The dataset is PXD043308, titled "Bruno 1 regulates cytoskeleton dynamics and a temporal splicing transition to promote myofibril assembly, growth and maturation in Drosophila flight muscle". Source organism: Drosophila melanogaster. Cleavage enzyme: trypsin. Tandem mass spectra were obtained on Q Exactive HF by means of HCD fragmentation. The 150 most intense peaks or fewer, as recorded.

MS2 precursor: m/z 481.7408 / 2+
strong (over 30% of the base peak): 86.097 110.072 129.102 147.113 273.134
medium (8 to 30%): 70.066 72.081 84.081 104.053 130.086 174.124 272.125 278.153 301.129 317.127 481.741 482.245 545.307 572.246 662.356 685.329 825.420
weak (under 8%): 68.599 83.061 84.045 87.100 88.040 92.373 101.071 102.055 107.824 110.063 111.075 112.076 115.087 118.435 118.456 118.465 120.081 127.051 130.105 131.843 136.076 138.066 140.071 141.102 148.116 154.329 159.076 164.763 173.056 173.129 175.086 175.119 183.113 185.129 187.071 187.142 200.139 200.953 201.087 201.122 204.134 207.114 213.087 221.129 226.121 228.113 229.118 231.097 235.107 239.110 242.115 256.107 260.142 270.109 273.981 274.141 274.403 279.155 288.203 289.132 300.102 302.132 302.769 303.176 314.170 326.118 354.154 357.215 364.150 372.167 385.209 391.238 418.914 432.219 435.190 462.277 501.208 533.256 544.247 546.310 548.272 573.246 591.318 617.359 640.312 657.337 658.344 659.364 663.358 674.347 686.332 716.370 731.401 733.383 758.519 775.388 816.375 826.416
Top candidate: HYAEALMK (confident)
Elemental formula: C43H67N11O12S
Share of listed intensity explained: 72%
Backbone bonds with an ion: 7 of 7
Protein match: Sulfide:quinone oxidoreductase, mitochondrial (Sqor, Q9VZF6)
Location: 243-250
Organism: Drosophila melanogaster
Measured neutral mass: 961.467 Da
Stretches of unproven order: none
Fragment assignments:
mz,ion
84.045,imm(E-H2O)
84.081,imm(K-NH3)
86.097,imm(L/I)
87.100,imm(L/I) M+1
102.055,imm(E)
104.053,imm(M)
110.072,imm(H)
111.075,imm(H) M+1
129.102,y1-H2O
130.086,y1-NH3
130.105,y1-H2O M+1
136.076,imm(Y)
147.113,y1
148.116,y1 M+1
185.129,internal AL
201.087,internal AE
207.114,internal YA-CO
235.107,internal YA
260.142,y2-H2O
272.125,internal AEA
273.134,a2
274.141,a2 M+1
278.153,y2
279.155,y2 M+1
301.129,b2
302.132,b2 M+1
314.170,internal EAL
354.154,b3-H2O
364.150,internal YAE
372.167,b3
385.209,internal AEAL
391.238,y3
435.190,internal YAEA
462.277,y4
481.741,parent^2
482.245,parent^2 M+1
501.208,b4
572.246,b5
573.246,b5 M+1
591.318,y5
657.337,a6
658.344,a6 M+1
662.356,y6
663.358,y6 M+1
685.329,b6
686.332,b6 M+1
816.375,b7
825.420,y7
Likely also present: DATELEAGR, 2+, precursor 481.23. Ions: y1 175.119, b2 187.071, y3 303.176, y4 432.219, y5 545.307, y6 674.347